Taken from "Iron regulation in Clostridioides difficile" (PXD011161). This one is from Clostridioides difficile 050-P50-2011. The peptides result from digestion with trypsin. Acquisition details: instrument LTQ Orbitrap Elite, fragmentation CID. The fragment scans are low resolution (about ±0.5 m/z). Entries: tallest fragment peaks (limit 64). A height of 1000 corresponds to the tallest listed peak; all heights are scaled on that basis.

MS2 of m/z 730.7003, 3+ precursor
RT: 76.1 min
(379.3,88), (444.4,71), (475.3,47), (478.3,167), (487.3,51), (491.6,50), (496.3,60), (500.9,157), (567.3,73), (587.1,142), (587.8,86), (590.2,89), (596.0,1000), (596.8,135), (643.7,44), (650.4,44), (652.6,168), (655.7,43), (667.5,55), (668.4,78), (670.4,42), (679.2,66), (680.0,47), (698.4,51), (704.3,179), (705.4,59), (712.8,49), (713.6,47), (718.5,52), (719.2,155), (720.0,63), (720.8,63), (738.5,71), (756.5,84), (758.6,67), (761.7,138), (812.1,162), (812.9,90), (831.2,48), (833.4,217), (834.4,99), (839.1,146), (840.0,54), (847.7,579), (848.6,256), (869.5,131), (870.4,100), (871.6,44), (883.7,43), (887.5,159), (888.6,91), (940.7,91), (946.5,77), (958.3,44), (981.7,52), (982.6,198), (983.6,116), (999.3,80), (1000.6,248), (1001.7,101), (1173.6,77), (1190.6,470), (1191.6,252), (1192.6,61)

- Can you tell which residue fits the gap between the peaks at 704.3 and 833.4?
  Delta = 129.1; match: glutamate (E) (residue mass 129.0).

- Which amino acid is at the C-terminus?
  The residue is arginine (R).

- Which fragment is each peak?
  {"y4": 475.3, "y5": 590.2, "y6": 704.3, "y7": 833.4, "y8": 946.5, "y10": 1190.6, "y10^2": 596.0, "y11^2": 652.6, "b8": 756.5, "b9": 887.5, "b10": 1000.6, "b10^2": 500.9, "b5-NH3": 496.3, "b7-H2O": 667.5, "b7-NH3": 668.4, "b8-H2O": 738.5, "b9-H2O": 869.5, "y6 iso1": 705.4, "y7 iso1": 834.4, "b9 iso1": 888.6, "b10 iso1": 1001.7, "y10 iso1": 1191.6}

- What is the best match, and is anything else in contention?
  QVVSVATAMIPFLENDDANR, 99%